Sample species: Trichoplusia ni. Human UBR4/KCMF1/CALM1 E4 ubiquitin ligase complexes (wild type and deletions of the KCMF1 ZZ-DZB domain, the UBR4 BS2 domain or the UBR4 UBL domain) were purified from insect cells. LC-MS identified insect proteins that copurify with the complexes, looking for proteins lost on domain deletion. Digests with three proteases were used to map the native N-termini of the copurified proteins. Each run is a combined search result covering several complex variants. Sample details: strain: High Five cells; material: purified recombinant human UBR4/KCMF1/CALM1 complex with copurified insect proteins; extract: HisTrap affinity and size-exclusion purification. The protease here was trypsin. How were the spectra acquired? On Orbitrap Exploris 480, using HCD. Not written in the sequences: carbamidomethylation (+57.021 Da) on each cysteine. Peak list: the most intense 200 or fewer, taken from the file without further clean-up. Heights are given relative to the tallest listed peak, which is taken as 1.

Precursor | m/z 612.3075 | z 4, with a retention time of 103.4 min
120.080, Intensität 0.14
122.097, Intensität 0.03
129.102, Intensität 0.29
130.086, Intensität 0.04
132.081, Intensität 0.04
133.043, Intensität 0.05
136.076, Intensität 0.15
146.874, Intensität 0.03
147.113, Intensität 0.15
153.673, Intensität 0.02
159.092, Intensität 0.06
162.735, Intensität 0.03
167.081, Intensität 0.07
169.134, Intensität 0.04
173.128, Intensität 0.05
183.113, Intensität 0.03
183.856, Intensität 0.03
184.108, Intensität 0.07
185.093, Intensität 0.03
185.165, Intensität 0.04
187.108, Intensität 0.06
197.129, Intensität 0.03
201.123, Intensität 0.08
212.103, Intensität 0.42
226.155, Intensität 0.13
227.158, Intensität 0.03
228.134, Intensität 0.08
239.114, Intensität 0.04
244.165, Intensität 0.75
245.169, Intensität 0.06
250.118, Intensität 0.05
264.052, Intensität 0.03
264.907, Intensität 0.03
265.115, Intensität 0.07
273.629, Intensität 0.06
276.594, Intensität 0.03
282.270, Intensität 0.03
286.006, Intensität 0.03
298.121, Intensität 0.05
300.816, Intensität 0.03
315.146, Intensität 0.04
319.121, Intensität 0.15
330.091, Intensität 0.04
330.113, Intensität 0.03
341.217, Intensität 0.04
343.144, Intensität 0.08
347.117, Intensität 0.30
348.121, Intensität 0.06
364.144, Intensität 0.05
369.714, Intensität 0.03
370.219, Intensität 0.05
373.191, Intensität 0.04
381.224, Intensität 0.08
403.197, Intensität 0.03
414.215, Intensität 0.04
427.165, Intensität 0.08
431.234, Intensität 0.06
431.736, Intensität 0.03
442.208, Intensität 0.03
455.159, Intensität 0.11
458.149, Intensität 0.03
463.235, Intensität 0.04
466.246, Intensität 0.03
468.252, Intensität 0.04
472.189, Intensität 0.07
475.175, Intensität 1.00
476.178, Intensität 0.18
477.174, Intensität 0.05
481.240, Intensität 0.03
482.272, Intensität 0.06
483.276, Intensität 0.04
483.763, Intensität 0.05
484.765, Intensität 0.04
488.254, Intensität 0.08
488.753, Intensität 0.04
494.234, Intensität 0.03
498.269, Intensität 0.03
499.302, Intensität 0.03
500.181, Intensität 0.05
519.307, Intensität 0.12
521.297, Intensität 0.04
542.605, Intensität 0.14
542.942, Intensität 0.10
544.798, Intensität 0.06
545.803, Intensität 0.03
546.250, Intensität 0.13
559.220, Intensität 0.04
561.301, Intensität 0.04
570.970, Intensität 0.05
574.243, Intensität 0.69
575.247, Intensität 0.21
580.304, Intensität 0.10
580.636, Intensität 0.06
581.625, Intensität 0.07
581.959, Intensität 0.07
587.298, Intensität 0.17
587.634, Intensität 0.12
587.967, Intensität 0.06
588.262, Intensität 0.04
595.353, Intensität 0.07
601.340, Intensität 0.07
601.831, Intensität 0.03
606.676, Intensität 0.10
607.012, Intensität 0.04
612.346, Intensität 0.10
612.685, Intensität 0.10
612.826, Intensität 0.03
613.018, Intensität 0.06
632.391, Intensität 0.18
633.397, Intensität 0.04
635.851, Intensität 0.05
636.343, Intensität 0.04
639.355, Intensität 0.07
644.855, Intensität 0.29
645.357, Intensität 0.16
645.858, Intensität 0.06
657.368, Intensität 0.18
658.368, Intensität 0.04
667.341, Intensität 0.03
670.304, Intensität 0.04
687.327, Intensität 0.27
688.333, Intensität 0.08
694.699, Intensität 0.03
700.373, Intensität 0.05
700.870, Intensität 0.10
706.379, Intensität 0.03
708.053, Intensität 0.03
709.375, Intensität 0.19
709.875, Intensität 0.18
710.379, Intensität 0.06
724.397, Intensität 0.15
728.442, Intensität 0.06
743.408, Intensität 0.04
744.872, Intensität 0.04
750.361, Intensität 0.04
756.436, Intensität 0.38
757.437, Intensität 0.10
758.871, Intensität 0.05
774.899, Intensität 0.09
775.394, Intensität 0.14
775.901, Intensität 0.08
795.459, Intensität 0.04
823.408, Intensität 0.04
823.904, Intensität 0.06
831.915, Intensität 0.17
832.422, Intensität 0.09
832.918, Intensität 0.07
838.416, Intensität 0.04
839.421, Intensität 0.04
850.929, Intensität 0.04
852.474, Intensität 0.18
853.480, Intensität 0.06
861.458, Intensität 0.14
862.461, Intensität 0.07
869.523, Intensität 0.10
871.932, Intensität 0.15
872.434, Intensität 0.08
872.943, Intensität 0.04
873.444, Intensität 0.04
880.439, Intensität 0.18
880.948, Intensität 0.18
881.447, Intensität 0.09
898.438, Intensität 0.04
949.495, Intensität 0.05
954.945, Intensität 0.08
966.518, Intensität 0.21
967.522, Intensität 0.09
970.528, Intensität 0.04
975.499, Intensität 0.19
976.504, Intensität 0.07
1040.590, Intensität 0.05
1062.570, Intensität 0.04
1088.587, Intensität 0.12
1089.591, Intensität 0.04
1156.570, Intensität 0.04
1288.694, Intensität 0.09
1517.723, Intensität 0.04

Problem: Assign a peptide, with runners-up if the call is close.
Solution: CWQVLPNMESLLNHEITHPK
Match confidence: secure

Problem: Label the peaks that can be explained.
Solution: 147.113 -> y1 +K | 244.165 -> y2 +P | 381.224 -> y3 +H | 482.272 -> y4 +T | 595.353 -> y5 +I | 724.397 -> y6 +E | 861.458 -> y7 +H | 431.234 -> y7^2 | 975.499 -> y8 +N | 488.254 -> y8^2 | 1088.587 -> y9 +L | 544.798 -> y9^2 | 601.340 -> y10^2 +L | 1288.694 -> y11 +S | 644.855 -> y11^2 | 709.375 -> y12^2 +E | 774.899 -> y13^2 +M | 831.915 -> y14^2 +N | 880.439 -> y15^2 +P | 587.298 -> y15^3 | 347.117 -> b2 +CW | 475.175 -> b3 +Q | 574.243 -> b4 +V | 687.327 -> b5 +L | 129.102 -> y1-H2O | 130.086 -> y1-NH3 | 226.155 -> y2-H2O | 635.851 -> y11-H2O^2 | 636.343 -> y11-NH3^2 | 700.373 -> y12-H2O^2 | 823.408 -> y14-NH3^2 | 871.932 -> y15-NH3^2 | 458.149 -> b3-NH3 | 670.304 -> b5-NH3 | 133.043 -> a1 | 319.121 -> a2 | 546.250 -> a4 | 173.128 -> internal SL-CO | 183.113 -> internal SL-H2O | 184.108 -> internal PN-CO | 201.123 -> internal SL | 212.103 -> internal PN | 228.134 -> internal QV | 239.114 -> internal TH | 315.146 -> internal WQ | 330.113 -> internal MES-H2O | 341.217 -> internal QVL | 343.144 -> internal PNM | 348.121 -> internal MES | 414.215 -> internal WQV | 472.189 -> internal PNME | 481.240 -> internal HEIT | 494.234 -> internal LNHE | 559.220 -> internal PNMES | 159.092 -> immonium W | 227.158 -> y2-H2O 13C | 245.169 -> y2 13C | 431.736 -> y7^2 13C | 476.178 -> b3 13C | 488.753 -> y8^2 13C | 575.247 -> b4 13C | 587.634 -> y15^3 13C | 587.967 -> y15^3 13C2 | 645.357 -> y11^2 13C | 645.858 -> y11^2 13C2 | 688.333 -> b5 13C | 709.875 -> y12^2 13C | 710.379 -> y12^2 13C2 | 775.394 -> y13^2 13C | 775.901 -> y13^2 13C2 | 823.904 -> y14-NH3^2 13C | 832.422 -> y14^2 13C | 832.918 -> y14^2 13C2 | 862.461 -> y7 13C | 872.434 -> y15-NH3^2 13C | 872.943 -> y15-NH3^2 13C2 | 873.444 -> y15-NH3^2 13C3 | 880.948 -> y15^2 13C | 881.447 -> y15^2 13C2 | 976.504 -> y8 13C | 1089.591 -> y9 13C